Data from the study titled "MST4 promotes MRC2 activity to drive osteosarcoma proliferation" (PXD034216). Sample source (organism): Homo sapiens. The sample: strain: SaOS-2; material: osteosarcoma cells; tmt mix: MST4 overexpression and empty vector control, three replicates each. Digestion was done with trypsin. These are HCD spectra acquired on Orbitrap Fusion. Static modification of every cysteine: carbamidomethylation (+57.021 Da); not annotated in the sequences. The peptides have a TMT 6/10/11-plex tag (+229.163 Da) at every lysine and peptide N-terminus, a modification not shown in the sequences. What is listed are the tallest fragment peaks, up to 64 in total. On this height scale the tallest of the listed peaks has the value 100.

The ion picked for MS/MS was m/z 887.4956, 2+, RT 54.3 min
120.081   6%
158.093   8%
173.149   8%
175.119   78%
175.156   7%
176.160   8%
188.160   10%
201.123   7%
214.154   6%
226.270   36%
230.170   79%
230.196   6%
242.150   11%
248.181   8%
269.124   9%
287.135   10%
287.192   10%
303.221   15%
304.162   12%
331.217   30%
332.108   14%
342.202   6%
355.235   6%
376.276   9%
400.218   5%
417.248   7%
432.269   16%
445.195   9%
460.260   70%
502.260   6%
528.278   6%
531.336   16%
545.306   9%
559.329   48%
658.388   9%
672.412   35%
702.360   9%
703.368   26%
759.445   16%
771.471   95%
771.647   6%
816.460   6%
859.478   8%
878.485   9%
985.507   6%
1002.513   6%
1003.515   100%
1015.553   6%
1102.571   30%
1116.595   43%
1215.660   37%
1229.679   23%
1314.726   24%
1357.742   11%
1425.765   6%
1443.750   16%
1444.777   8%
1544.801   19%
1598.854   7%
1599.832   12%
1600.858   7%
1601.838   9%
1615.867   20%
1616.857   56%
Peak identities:
175.119 → y1
304.162 → y2
417.248 → y3
545.306 → y4
658.388 → y5
771.471 → y6
1102.571 → y9
1215.660 → y10
1314.726 → y11
331.217 → b1
460.260 → b2
559.329 → b3
672.412 → b4
759.445 → b5
1003.515 → b7
1116.595 → b8
1229.679 → b9
1357.742 → b10
158.093 → y1-NH3
287.135 → y2-NH3
400.218 → y3-NH3
528.278 → y4-NH3
1425.765 → y12-H2O
985.507 → b7-H2O
303.221 → a1
432.269 → a2
531.336 → a3
878.485 → precursor-H2O++
201.123 → int(LS)
214.154 → int(LQ-CO)
242.150 → int(LQ)
332.108 → int(SED)
342.202 → int(EVL)
355.235 → int(LLQ)
445.195 → int(LSED)
230.170 → intact tag
Peptide call: TEVLSEDLLQIER
Certainty: very strong
Could also be: none found
Formula: C74[13C]4H133N18[15N]O27; Theoretical neutral mass: 1772.9723 Da; Precursor error: +2.5 ppm; Explained intensity: 73%; Bonds covered: 11 of 12; Taxon: Homo sapiens; Order not fixed by the main ion series: E6-D7